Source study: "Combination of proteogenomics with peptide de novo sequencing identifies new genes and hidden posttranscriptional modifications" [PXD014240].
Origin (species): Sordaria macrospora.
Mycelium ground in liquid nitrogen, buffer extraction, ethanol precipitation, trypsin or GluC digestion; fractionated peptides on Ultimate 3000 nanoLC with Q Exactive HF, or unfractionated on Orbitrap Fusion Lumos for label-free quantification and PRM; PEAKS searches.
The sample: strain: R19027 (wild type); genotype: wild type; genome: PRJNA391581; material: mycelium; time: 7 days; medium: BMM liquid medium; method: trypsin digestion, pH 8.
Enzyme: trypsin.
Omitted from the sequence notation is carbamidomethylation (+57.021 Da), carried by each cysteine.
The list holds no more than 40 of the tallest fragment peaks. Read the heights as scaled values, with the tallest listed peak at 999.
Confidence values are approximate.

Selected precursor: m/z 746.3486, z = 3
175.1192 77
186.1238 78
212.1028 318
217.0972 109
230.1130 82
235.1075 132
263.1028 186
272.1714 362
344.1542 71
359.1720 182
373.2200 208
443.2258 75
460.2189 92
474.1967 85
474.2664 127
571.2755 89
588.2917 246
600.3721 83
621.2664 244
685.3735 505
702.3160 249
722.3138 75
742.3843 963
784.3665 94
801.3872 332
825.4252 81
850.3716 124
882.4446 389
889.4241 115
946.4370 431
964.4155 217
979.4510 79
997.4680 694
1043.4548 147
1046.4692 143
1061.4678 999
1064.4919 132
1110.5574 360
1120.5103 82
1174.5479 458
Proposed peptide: FDPNFTQNVIDGM[Oxidation]GPNTTPR [secure]
Mods: oxidation on M13; Cleavages seen: 15 of 19; Taxon: Sordaria macrospora; Measured neutral mass: 2236.024 Da; Residues whose order the peaks leave open: F1-D2, P3-N4, G14-N16
Assigned peaks: y1 175.1192; y2 272.1714; y3 373.2200; y4 474.2664; y7 742.3843; y8 889.4241; y9 946.4370; y10 1061.4678; y11 1174.5479; b2 263.1028; b4 474.1967; b5 621.2664; b6 722.3138; b7 850.3716; b8 964.4155; y8-CH4SO 825.4252; y9-CH4SO 882.4446; y10-CH4SO 997.4680; y10-H2O 1043.4548; y11-CH4SO 1110.5574; y18-NH3 2+ 979.4510; a2 235.1075; internal PN 212.1028; internal TQ 230.1130; internal TQN 344.1542; internal PNF 359.1720; internal TQNV 443.2258; internal PNFT 460.2189; internal PNFTQN 702.3160